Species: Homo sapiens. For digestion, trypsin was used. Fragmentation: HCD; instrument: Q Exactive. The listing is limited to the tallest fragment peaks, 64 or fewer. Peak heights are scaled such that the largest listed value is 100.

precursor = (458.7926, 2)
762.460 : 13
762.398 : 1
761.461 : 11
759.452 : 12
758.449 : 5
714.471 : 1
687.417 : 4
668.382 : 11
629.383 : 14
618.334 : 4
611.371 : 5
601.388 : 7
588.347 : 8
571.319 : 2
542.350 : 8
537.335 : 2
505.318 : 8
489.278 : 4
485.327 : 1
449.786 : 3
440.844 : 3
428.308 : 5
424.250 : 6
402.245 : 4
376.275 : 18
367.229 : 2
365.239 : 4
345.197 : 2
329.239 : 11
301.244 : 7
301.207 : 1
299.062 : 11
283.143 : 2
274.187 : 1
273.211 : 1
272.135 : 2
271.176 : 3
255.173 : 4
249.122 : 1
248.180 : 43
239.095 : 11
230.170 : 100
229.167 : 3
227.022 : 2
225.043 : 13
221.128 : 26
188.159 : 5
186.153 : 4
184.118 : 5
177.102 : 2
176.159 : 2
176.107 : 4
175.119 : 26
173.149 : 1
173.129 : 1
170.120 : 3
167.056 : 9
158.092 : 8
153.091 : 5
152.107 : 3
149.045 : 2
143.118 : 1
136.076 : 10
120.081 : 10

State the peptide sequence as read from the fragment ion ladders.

The precursor has m/z 458.7926 and charge 2+, which gives a neutral mass of 915.571 Da.

y ladder, read from the C-terminal end, beginning with water plus a proton (19.018):
y1 175.119: +156.101 = R
y? 489.278: +314.159 = a stretch of undetermined residues
y? 588.347: +99.069 = V
Remaining mass between the last y ion and MH+: 328.23 = V with the terminal +229.16

With a proton (1.007) as the starting point, the b ladder from the N-terminus reads:
b1 329.239: +328.232 = V with the terminal +229.16
b2 428.308: +99.069 = V
b3 485.327: +57.019 = G
b4 542.350: +57.023 = G
b5 629.383: +87.033 = S
Subtracting water and the last b ion from MH+: 269.18 = a mass that would fit L/I + R

Joining the ladders at b 629.383 and y 175.119: 113.08 = L/I

Peptide matched to the spectrum: (tmt)-VVGGSLR, computed mass 915.570 Da. Telling L from I takes more than these masses.

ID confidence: 0.99
Marked peaks:
230.170	tag ion
175.119	y(1)
629.383	b(5)
329.239	b(1)
158.092	y(1)-NH3
542.350	b(4)
588.347	y(6)
301.244	a(1)
601.388	a(5)
428.308	b(2)
611.371	b(5)-H2O
489.278	y(5)
271.176	y(2)-NH3
449.786	parent-H2O++
571.319	y(6)-NH3
485.327	b(3)